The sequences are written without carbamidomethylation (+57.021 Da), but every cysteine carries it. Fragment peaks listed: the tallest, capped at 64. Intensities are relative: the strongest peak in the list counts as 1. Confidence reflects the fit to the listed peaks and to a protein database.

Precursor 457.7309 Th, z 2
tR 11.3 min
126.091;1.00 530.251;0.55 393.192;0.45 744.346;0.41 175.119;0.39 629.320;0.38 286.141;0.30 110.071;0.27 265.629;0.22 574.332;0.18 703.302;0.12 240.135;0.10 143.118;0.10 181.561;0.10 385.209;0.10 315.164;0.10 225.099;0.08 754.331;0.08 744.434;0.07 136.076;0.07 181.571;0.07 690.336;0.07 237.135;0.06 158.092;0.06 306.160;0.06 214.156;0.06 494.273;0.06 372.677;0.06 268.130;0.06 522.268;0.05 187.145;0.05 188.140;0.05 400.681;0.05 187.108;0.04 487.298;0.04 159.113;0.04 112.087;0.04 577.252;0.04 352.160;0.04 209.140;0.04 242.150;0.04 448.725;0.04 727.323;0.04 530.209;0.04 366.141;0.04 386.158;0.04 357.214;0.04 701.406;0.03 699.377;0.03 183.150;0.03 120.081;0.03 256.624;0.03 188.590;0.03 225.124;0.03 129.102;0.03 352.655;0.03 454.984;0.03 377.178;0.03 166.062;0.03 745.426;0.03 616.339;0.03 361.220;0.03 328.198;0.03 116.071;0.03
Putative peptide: K[+42.0106]DVHSMR, 0.95
Modifications: acetylation on K1
Monoisotopic mass: 913.4440 Da
Error: +3.6 ppm
Bond coverage: 6 of 6
From protein: Protein GVP36 (GVP36, P40531)
Protein positions: 209-215
Neutral mass: 913.447 Da
Order not shown by the fragments: none
Peak labels: 126.091 (imm K(ac)-17), 530.251 (y4), 393.192 (y3), 744.346 (y6), 175.119 (y1), 629.320 (y5), 286.141 (b2), 110.071 (imm H), 265.629 (y4^2), 143.118 (a1), 385.209 (b3), 315.164 (y5^2), 225.099 (int HS), 237.135 (int VH), 158.092 (y1-17), 306.160 (y2), 494.273 (a4), 372.677 (y6^2), 268.130 (b2-18), 522.268 (b4), 112.087 (imm R-17), 352.160 (int DVH), 209.140 (int VH-28), 448.725 (precursor-18^2), 727.323 (y6-17), 357.214 (a3), 256.624 (y4-18^2)

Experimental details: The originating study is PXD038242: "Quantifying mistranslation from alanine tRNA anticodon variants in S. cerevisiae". The sample analysed here came from Saccharomyces cerevisiae. Experimental condition: material: cells; medium: medium lacking leucine and uracil. Proteolysis was carried out with trypsin. Instrument = Orbitrap Eclipse; fragmentation = HCD.